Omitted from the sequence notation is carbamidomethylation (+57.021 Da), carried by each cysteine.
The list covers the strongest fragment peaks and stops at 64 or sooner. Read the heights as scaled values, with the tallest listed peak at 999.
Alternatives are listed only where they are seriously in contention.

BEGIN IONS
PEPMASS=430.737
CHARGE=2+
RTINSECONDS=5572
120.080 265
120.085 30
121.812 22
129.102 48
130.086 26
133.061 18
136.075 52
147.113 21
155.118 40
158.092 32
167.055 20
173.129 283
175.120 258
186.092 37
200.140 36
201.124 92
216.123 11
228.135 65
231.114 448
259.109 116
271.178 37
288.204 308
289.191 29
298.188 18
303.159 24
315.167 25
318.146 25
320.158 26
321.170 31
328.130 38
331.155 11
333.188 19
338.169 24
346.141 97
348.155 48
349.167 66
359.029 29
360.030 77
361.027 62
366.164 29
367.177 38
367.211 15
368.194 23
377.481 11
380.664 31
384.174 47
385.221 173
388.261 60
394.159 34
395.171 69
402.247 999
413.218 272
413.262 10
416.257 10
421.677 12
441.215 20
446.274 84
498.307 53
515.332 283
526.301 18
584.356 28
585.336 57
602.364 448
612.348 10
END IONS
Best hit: (pyro)-QFSLNIR
Posterior probability: 50%
Next best: (pyro)-QFSNLIR, 25%; none of these, 25%
Annotation (best match): 175.120 [y1 +R] | 288.204 [y2 +I] | 402.247 [y3 +N] | 515.332 [y4 +L] | 602.364 [y5 +S] | 259.109 [b2 +(pyro)-QF] | 346.141 [b3 +S] | 158.092 [y1-NH3] | 271.178 [y2-NH3] | 385.221 [y3-NH3] | 498.307 [y4-NH3] | 584.356 [y5-H2O] | 585.336 [y5-NH3] | 328.130 [b3-H2O] | 441.215 [b4-H2O] | 231.114 [a2] | 318.146 [a3] | 173.129 [SL-CO internal] | 200.140 [LN-CO internal] | 201.124 [SL internal] | 228.135 [LN internal] | 315.167 [SLN internal] | 120.080 [imm. F]

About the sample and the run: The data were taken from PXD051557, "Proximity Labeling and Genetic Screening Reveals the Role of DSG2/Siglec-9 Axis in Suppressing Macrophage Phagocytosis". The sample under study is from Homo sapiens. Experimental condition: strain: A375 melanoma cell line; material: cells; extract: streptavidin enrichment of biotinylated proteins. The enzyme used for digestion was trypsin. Spectra from Q Exactive, fragmentation method HCD.